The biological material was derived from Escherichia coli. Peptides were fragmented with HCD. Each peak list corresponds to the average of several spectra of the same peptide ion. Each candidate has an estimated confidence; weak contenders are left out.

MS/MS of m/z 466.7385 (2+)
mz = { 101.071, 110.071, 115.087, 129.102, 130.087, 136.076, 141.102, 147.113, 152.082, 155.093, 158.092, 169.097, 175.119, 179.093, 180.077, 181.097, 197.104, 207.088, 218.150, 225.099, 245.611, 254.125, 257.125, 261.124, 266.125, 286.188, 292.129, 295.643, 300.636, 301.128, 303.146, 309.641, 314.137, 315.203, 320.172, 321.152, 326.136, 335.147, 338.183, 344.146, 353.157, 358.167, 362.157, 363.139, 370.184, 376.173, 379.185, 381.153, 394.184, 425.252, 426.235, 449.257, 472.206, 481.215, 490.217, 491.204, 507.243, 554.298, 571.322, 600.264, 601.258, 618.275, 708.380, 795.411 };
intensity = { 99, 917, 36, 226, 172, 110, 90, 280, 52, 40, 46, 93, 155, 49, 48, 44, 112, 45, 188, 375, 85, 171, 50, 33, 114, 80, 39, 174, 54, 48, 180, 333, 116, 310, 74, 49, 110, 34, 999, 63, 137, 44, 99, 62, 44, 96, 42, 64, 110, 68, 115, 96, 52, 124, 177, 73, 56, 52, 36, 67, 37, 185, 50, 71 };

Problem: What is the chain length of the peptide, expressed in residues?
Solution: Residue count: 8.

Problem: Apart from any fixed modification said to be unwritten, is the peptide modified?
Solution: No.

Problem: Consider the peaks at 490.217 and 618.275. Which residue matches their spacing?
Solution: It works out to 128.058, which fits glutamine (Q) (residue mass 128.059).

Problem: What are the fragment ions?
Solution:
y_1: 147.113
y_2: 218.150
y_3: 315.203
y_5: 571.322
y_6: 708.380
y_7: 795.411
b_2: 225.099
b_3: 362.157
b_4: 490.217
b_4^2: 245.611
b_5: 618.275
b_5^2: 309.641
b_6^2: 358.167
y_1-H2O: 129.102
y_1-NH3: 130.087
y_4-H2O: 425.252
y_4-NH3: 426.235
y_5-NH3: 554.298
b_2-H2O: 207.088
b_3-H2O: 344.146
b_4-H2O: 472.206
b_5-H2O: 600.264
b_5-H2O^2: 300.636
b_5-NH3^2: 301.128
a_2: 197.104
int(PA-CO): 141.102
int(PA): 169.097
int(QQ): 257.125
int(HQ): 266.125
int(SHQ-H2O): 335.147
int(SHQ): 353.157
int(HQQ): 394.184
int(SHQQ): 481.215
Q immonium: 101.071
H immonium: 110.071
b_5-H2O iso1: 601.258

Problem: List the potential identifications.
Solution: HSHQQPAK [0.99]

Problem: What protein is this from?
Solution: Acid shock protein (asr, P36560), residues 88 to 95.

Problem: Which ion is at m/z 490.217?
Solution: That's b_4 at m/z 490.217, in other words the first 4 residues (HSHQ), charge 1+.

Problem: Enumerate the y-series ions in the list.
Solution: y1, y2, y3, y5, y6 and y7.

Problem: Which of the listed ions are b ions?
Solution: b2, b3, b4, b5 and b6.